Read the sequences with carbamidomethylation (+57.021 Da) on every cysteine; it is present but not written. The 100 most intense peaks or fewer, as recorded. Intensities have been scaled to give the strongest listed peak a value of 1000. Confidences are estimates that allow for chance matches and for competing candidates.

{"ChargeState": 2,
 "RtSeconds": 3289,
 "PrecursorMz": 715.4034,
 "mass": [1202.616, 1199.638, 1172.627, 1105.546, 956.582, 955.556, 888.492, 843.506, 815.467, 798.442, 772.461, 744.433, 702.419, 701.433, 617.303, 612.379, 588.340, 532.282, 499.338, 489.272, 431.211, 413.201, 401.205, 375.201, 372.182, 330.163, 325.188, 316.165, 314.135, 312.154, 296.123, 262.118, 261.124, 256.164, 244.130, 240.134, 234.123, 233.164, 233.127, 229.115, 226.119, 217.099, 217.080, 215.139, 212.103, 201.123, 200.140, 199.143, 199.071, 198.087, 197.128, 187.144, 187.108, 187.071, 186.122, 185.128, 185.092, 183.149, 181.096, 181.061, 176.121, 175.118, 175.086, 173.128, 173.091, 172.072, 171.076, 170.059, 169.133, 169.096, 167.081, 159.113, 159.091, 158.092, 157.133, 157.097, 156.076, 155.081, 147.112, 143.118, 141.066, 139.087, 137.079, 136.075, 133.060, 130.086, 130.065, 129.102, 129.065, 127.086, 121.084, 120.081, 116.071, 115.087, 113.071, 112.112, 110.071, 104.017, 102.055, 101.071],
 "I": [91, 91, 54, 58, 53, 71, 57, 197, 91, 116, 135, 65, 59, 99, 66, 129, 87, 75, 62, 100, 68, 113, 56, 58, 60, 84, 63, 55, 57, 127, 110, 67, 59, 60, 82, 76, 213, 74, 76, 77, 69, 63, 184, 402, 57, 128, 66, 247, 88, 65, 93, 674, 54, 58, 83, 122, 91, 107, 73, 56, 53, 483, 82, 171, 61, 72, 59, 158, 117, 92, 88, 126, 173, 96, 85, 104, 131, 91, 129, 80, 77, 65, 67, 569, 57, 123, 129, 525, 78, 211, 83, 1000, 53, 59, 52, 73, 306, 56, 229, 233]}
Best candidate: none found

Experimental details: The proteins were cleaved with trypsin. Fragmentation technique: HCD.